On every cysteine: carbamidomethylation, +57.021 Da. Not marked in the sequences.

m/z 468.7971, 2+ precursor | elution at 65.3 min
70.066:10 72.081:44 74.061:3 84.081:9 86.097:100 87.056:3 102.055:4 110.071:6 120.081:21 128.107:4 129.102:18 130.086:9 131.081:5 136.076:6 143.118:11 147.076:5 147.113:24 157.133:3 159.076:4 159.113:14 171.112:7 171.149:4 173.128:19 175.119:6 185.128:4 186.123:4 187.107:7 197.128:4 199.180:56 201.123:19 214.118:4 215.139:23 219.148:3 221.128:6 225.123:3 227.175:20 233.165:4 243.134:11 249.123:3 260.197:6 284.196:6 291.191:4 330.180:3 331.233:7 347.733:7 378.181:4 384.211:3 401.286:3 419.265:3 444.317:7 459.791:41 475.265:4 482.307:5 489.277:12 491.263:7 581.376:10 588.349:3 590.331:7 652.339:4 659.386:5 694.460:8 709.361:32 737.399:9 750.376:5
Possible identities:
- ELLHLALK (99%)
Calculated mass: 935.5804 Da | Precursor mass error: -0.8 ppm | Share of listed intensity explained: 43% | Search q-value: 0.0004
Explained peaks:
immonium L/I: 86.10
precursor-H2O++: 459.79
y1: 147.11
a2: 215.14
y1-H2O: 129.10
b2: 243.13
y5: 581.38
y1-NH3: 130.09
immonium K-NH3: 84.08
y6: 694.46
y6++: 347.73
y3: 331.23
y4: 444.32
immonium H: 110.07
y2: 260.20
b6-H2O: 659.39
b4-H2O: 475.27
y5++: 291.19
a1: 102.06
b5-H2O: 588.35
b2-H2O: 225.12
Another precursor seems to contribute: VTFVICAK, charge 2, m/z 469.26; its peaks: b2 201.12, y3 378.18, y4 491.26, y5 590.33, y6 737.40

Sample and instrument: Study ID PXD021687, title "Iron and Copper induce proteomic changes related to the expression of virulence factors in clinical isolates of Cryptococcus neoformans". Species: Cryptococcus neoformans VNI. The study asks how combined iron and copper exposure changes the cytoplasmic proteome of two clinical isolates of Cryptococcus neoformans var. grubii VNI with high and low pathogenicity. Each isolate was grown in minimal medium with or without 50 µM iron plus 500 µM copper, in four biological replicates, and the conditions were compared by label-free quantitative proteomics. Sample details: strain: clinical isolate 2807 (VNI); material: cytoplasmic protein extract of yeast cells; medium: minimal medium. Digestion of the proteins employed trypsin. Mass spectrometer used: Q Exactive HF.